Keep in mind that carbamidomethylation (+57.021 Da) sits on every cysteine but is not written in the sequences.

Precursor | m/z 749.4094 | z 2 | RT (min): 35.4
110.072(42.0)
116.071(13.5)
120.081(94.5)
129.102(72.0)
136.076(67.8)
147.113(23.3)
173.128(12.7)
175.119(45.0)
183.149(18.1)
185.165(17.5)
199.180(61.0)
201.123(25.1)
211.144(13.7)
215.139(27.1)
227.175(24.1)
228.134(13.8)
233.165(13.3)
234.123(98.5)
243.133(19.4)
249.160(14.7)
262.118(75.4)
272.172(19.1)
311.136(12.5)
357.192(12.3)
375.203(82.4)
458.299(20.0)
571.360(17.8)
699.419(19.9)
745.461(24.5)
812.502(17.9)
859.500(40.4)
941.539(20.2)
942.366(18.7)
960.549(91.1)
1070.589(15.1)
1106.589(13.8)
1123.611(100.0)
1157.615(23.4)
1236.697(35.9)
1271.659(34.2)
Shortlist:
1) NFLYTNGTSVIIR: 99%
Mods: none
Formula: C68H108N18O20
Bond coverage: 6 of 12
Order not fixed by the main ion series: N1-F2, G7-I12
Fragment assignments: 1123.611: y10; 234.123: a2; 120.081: immonium F; 960.549: y9; 375.203: b3; 262.118: b2; 136.076: immonium Y; 199.180: int(II-CO); 175.119: y1; 859.500: y8; 1236.697: y11; 745.461: y7; 227.175: int(II); 1106.589: y10-NH3; 357.192: b3-H2O

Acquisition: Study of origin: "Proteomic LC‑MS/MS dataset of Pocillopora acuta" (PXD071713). Material from Pocillopora acuta was analysed. Sample conditions: material: whole larvae (pool of 10); time: planula larva. The protease used was trypsin. MS2 spectra: HCD, acquired on Q Exactive HF.